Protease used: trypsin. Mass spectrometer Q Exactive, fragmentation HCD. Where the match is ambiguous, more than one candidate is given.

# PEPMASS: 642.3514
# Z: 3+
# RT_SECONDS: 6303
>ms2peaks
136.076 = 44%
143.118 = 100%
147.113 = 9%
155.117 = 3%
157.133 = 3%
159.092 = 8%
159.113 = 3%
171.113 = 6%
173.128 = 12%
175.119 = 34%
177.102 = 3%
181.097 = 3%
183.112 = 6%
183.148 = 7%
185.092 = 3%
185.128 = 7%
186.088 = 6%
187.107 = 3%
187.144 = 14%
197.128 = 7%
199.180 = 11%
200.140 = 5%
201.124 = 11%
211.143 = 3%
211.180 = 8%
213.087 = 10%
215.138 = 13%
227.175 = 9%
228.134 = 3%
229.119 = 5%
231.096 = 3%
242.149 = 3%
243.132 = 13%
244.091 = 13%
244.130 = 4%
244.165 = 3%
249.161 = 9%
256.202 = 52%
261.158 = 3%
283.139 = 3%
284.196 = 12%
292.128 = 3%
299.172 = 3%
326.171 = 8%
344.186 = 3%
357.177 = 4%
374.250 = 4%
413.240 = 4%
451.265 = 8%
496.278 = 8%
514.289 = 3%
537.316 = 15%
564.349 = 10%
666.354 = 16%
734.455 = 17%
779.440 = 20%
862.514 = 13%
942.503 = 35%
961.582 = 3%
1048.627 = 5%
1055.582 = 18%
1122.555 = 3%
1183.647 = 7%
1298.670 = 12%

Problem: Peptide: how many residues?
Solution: 15 residues in total.

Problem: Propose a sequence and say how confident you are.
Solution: [+57.0215]-LLETIDQLYLEYAKR
Assignment confidence: highly likely

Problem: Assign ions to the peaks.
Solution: imm. Y (136.076); a_1 (143.118); b_1 (171.113); y_1 (175.119); int(TI-28) (187.144); int(TI-18) (197.128); int(AK) (200.140); int(ID-28) (201.124); int(ET-18) (213.087); int(TI) (215.138); int(ID) (229.119); int(ET) (231.096); int(QL) (242.149); int(LE) (243.132); int(DQ) (244.091); a_2 (256.202); b_2 (284.196); int(IDQ) (357.177); y_3 (374.250); b_3 (413.240); b_4-18 (496.278); b_4 (514.289); y_4 (537.316); y_5 (666.354); y_6 (779.440); y_7 (942.503); y_8 (1055.582); y_9 (1183.647); y_10 (1298.670)

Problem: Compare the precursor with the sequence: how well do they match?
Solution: The m/z calculates to 642.3508, so the error is +0.9 ppm.

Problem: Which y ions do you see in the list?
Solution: y1, y3, y4, y5, y6, y7, y8, y9 and y10.